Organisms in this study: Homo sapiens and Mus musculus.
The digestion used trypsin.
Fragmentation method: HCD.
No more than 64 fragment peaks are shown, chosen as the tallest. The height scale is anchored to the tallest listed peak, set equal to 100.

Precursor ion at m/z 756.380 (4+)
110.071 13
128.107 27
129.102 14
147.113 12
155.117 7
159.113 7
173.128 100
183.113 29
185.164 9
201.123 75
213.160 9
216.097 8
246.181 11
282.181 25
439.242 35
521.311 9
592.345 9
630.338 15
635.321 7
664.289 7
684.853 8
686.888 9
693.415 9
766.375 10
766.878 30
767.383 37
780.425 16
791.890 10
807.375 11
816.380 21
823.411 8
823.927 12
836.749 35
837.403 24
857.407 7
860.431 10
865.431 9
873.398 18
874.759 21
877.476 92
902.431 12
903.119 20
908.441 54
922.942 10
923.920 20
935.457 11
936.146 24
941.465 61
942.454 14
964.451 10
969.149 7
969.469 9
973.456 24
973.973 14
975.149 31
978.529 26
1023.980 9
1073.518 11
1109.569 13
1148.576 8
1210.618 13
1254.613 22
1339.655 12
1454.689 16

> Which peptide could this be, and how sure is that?
VTVTNPDTGRYVHKDETMTPSTAFQVK (99%)

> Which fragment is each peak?
- immonium H, 110.071
- y1-H2O, 129.102
- y1, 147.113
- a2, 173.128
- b2-H2O, 183.113
- b2, 201.123
- internal-TN, 216.097
- y2, 246.181
- b3-H2O, 282.181
- y8++, 439.242
- y4, 521.311
- y5, 592.345
- y7, 780.425
- y14++, 791.890
- y22+++, 836.749
- y15++, 860.431
- y23+++, 874.759
- y8, 877.476
- y24+++, 908.441
- y25+++, 941.465
- y26+++, 975.149
- y9, 978.529
- b19++, 1073.518
- y10, 1109.569
- y20++, 1148.576
- y11, 1210.618
- y22++, 1254.613
- y12, 1339.655
- y13, 1454.689

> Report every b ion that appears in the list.
b2 and b19.

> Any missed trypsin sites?
Yes; the enzyme missed 2, after R10 and K14.

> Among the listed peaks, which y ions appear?
y1, y2, y4, y5, y7, y8, y9, y10, y11, y12, y13, y14, y15, y20, y22, y23, y24, y25 and y26.